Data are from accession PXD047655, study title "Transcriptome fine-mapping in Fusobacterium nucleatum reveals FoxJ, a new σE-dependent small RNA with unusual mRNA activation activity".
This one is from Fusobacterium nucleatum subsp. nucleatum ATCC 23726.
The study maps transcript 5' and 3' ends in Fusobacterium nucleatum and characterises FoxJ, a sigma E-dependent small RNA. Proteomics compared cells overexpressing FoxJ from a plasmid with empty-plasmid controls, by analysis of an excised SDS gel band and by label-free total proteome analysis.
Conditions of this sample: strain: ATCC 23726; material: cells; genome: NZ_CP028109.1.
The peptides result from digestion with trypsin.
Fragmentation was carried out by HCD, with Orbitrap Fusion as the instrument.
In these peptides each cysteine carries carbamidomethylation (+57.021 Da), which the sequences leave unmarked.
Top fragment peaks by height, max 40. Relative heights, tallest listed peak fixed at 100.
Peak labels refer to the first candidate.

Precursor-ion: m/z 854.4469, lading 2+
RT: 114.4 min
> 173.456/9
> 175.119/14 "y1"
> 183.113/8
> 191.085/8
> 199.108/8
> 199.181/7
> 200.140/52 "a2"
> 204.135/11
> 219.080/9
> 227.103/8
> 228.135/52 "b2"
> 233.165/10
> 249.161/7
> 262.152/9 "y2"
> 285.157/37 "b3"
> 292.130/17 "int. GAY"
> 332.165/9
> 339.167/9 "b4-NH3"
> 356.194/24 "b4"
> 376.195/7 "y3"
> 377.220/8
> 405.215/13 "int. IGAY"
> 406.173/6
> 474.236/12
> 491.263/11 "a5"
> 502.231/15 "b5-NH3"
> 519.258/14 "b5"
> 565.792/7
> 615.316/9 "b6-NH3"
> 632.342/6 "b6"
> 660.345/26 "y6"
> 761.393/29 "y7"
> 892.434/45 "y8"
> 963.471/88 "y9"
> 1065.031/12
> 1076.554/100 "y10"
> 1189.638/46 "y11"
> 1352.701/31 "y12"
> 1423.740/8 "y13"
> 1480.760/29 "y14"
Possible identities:
1. NIGAYIIAMTGNINSR [secure]
Calculated monoisotopic mass: 1706.8774 Da; Precursor mass error: +1.1 ppm; Cleavages seen: 12 of 15; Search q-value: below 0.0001; Protein: Sugar isomerase, KpsF/GutQ family (kdsD, D5REE4); Location: 115-130; Order not fixed by the main ion series: N1-I2, G11-I13